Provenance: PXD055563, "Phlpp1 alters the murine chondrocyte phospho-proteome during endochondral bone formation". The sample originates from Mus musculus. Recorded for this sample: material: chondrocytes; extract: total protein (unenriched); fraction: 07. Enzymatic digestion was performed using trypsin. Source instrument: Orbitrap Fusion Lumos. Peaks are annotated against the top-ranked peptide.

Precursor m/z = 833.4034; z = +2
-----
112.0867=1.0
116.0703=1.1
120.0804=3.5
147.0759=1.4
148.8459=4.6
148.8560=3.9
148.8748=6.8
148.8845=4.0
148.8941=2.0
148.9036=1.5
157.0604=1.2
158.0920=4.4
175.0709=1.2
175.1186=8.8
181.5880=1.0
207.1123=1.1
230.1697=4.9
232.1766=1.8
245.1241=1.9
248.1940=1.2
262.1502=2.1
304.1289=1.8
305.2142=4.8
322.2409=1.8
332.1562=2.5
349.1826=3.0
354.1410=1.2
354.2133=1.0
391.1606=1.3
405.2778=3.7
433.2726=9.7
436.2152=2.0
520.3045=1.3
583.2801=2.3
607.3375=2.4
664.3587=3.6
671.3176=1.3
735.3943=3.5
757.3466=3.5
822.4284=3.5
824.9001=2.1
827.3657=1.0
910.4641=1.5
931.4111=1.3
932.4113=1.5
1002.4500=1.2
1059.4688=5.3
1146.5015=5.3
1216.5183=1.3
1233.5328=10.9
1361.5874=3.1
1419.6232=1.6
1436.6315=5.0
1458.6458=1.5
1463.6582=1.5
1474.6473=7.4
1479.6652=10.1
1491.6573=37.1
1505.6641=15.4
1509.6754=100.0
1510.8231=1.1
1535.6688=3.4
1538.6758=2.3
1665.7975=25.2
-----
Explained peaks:
m/z 175.1186: y1 +R
m/z 262.1502: y2 +S
m/z 349.1826: y3 +S
m/z 436.2152: y4 +S
m/z 583.2801: y5 +F
m/z 757.3466: y7 +SS
m/z 931.4111: y9 +SS
m/z 1002.4500: y10 +A
m/z 1059.4688: y11 +G
m/z 1146.5015: y12 +S
m/z 1233.5328: y13 +S
m/z 433.2726: b1 +(tmtpro)-Q
m/z 520.3045: b2 +S
m/z 607.3375: b3 +S
m/z 664.3587: b4 +G
m/z 735.3943: b5 +A
m/z 822.4284: b6 +S
m/z 158.0920: y1-NH3
m/z 245.1241: y2-NH3
m/z 332.1562: y3-NH3
m/z 1474.6473: b13-NH3
m/z 405.2778: a1
m/z 1665.7975: p
m/z 112.0867: imm. R-NH3
m/z 120.0804: imm. F
m/z 305.2142: tag ion
m/z 932.4113: y9 M+1
Likeliest peptide: (tmtpro)-QSSGASSSSFSSSR, probability 0.99
Modified residues: a TMTpro tag on the N-terminus
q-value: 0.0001
Protein: ATP-dependent RNA helicase DDX3X (Ddx3x, Q62167)
Taxon: Mus musculus
Order not shown by the fragments: none